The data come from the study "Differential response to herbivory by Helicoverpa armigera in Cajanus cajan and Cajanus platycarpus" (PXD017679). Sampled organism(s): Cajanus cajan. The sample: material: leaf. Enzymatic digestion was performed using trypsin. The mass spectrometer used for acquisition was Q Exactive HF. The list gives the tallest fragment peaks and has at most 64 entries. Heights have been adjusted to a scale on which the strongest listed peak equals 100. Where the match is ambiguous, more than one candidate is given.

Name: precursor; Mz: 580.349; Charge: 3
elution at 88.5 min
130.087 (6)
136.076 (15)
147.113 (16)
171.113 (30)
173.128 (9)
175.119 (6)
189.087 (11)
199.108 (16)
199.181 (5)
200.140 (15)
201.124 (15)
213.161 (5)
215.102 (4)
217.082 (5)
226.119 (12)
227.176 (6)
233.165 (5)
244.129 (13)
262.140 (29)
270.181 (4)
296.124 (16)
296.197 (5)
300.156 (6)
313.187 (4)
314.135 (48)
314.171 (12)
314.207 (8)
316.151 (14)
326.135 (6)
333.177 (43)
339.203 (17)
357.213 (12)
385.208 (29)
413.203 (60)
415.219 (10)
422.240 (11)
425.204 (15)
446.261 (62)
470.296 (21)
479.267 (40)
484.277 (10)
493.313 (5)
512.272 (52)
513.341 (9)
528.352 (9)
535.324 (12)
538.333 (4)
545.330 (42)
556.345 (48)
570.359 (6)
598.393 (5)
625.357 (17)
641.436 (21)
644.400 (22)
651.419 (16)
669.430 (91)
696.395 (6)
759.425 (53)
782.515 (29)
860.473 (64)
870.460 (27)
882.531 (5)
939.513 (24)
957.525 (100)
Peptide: AKGVSLLLPTDVVIADK, very strong
Explained intensity: 84%
Bond coverage: 12 of 16
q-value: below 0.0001
From protein: Phosphoglycerate kinase (KK1_046180, A0A151QRU3)
Organism: Cajanus cajan
Measured neutral mass: 1738.025 Da
Matched peaks:
y_1-NH3	130.087
y_1	147.113
int(PT-CO)	171.113
int(SL-CO)	173.128
int(TD-CO)	189.087
int(PT)	199.108
int(LL-CO)	199.181
b_2	200.140
int(SL)	201.124
int(VI)	213.161
int(DV)	215.102
int(TD)	217.082
int(LL)	227.176
y_2-H2O	244.129
y_2	262.140
int(PTD-H2O)	296.124
int(SLL-H2O)	296.197
int(IAD)	300.156
int(PTD)	314.135
int(DVV)	314.171
int(SLL)	314.207
y_3-NH3	316.151
y_3	333.177
b_4-NH3	339.203
int(GVSL)	357.213
int(PTDV)	413.203
int(TDVV)	415.219
y_4	446.261
y_9(2+)	479.267
int(PTDVV)	512.272
a_6	528.352
b_6-H2O	538.333
y_5	545.330
b_6	556.345
int(PTDVVI)	625.357
a_7	641.436
y_6	644.400
b_7-H2O	651.419
b_7	669.430
y_7	759.425
b_8	782.515
y_8	860.473
y_9-H2O	939.513
y_9	957.525